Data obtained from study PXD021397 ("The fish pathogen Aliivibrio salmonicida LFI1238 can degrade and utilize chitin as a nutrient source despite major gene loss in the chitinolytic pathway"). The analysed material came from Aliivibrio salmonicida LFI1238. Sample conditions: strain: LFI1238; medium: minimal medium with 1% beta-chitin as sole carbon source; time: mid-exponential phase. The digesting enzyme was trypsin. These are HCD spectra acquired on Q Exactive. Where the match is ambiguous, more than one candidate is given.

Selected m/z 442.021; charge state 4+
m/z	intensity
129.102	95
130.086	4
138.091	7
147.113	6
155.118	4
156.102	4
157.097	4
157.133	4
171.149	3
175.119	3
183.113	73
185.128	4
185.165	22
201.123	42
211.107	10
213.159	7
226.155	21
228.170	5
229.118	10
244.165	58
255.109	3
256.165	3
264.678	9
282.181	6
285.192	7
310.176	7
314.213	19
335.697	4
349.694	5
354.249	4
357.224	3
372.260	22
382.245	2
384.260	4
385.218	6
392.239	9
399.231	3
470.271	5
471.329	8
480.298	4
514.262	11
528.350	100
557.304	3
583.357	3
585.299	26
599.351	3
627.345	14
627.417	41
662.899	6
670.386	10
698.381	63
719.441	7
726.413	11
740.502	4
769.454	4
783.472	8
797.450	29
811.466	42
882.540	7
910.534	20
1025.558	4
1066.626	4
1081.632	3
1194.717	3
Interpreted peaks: y1-H2O (129.102), y1-NH3 (130.086), y1 (147.113), a2 (201.123), b2-H2O (211.107), y2-H2O (226.155), b2 (229.118), y2 (244.165), y5-NH3++ (256.165), y5++ (264.678), GVK internal (285.192), b3-H2O (310.176), y6++ (314.213), y3-H2O (354.249), y3 (372.260), GVKP internal (382.245), VGVK internal (384.260), LDR internal (385.218), RIE internal (399.231), RIEA internal (470.271), y4 (471.329), DRIE internal (514.262), y5 (528.350), y6 (627.417), y12++ (662.899), y13++ (719.441), y7 (740.502), b9 (1025.558)
Plausible peptides:
- EVVLDRIEALVGVKPK (0.99)
Modified residues: none; Theoretical neutral mass: 1764.0509 Da; Bonds covered: 10 of 15; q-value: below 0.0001; Species: Aliivibrio salmonicida